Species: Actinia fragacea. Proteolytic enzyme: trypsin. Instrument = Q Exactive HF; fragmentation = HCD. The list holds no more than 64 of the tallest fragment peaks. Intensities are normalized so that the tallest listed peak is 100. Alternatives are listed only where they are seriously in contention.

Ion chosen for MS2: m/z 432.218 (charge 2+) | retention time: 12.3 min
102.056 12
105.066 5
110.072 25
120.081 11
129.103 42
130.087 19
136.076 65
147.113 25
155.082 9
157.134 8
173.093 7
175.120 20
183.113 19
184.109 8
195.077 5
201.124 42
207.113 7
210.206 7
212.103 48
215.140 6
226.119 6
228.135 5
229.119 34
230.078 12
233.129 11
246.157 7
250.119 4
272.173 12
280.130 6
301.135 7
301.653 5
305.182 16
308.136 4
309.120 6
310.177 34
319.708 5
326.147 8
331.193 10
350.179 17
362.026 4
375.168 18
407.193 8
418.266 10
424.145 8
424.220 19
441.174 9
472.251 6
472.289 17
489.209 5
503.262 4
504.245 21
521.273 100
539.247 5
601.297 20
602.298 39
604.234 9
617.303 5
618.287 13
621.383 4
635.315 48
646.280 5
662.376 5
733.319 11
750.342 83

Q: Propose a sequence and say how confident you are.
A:
#1 IDNPNYK	99%

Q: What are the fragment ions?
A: 147.11 -> y1+, 310.18 -> y2+, 424.22 -> y3+, 521.27 -> y4+, 635.32 -> y5+, 750.34 -> y6+, 229.12 -> b2+, 129.10 -> y1-H2O+, 130.09 -> y1-NH3+, 407.19 -> y3-NH3+, 503.26 -> y4-H2O+, 504.25 -> y4-NH3+, 618.29 -> y5-NH3+, 733.32 -> y6-NH3+, 201.12 -> a2+, 184.11 -> NP-CO internal, 212.10 -> NP internal, 230.08 -> DN internal, 326.15 -> NPN internal, 375.17 -> PNY internal, 441.17 -> DNPN internal, 489.21 -> NPNY internal, 136.08 -> Imm-Y

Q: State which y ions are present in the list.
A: y1, y2, y3, y4, y5 and y6.

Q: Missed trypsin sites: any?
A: Zero.

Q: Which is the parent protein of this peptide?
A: Calreticulin (LOC116307343, A0A6P8J0L6, Actinia tenebrosa), residues 279 to 285.

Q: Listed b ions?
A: b2.